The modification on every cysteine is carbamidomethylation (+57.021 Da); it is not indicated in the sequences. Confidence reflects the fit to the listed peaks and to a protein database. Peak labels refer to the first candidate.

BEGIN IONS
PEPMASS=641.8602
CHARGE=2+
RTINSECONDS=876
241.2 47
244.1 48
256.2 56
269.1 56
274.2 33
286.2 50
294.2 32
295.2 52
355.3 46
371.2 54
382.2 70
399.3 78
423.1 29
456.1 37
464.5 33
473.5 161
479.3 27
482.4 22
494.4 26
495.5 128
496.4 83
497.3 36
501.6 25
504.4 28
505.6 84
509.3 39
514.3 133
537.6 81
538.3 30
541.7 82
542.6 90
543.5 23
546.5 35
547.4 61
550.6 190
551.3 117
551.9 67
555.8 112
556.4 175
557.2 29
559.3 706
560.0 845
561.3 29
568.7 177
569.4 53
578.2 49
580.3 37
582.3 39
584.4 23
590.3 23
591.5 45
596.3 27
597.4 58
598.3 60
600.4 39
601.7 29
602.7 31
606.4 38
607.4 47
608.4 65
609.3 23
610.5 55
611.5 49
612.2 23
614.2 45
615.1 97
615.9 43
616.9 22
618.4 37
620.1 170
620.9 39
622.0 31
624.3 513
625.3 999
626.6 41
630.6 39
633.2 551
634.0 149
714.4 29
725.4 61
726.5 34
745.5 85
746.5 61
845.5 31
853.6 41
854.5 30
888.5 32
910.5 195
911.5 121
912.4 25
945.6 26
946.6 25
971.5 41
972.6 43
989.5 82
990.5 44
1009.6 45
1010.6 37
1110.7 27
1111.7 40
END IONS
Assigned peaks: b3-H2O (256.2) | b3 (274.2) | y2 (294.2) | y4 (482.4) | b10++ (495.5) | y9++ (505.6) | y5-H2O (551.3) | y10++ (555.8) | b11++ (559.3) | y5 (569.4) | precursor-H2O++ (633.2) | b7 (714.4) | y6 (725.4) | y6 13C (726.5) | y7 (853.6) | b9 (888.5) | y8 (910.5) | y8 13C (911.5) | b10-H2O (971.5) | b10-NH3 (972.6) | b10 (989.5) | b10 13C (990.5) | y9 (1009.6) | y9 13C (1010.6) | y10 (1110.7)
Best candidate: TATVGKRSSTKF
Match confidence: confident, 99%
Chemical formula: C55H95N17O18; Precursor error: +1.4 ppm; Bond coverage: 10 of 11; Protein match: Kininogen-1 (KNG1, P01042); Location: 108-119; Protein's organism: Homo sapiens; Precursor neutral mass: 1281.706 Da

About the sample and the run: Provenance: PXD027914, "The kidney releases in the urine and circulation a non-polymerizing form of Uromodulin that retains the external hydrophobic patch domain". Sample from Homo sapiens. Digestion protease: chymotrypsin. The peptide ions were fragmented by CID. Expect fragment mass errors of up to 0.5 m/z.